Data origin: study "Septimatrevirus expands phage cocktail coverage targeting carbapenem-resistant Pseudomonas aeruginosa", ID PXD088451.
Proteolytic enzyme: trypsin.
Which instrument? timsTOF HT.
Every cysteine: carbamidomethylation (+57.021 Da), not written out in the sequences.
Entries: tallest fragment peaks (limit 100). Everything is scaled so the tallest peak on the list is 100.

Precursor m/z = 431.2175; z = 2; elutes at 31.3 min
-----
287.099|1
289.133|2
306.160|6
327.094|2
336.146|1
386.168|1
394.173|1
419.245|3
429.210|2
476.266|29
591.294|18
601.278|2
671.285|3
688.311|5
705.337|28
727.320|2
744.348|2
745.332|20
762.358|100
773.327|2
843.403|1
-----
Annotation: 287.099: internal-GND, 289.133: y2-NH3, 306.160: y2, 386.168: b4, 419.245: y3, 476.266: y4, 591.294: y5, 688.311: y6-NH3, 705.337: y6, 744.348: y7-H2O, 745.332: y7-NH3, 762.358: y7
Suggested sequence: VGNDGIMR
Confidence: 0.99
Not ruled out: none close
Modifications: none; Calculated mass: 860.4174 Da; Protein: Tail fiber protein (A0A6M4B7C7); Location: 120-127; Residues whose order the peaks leave open: M7-R8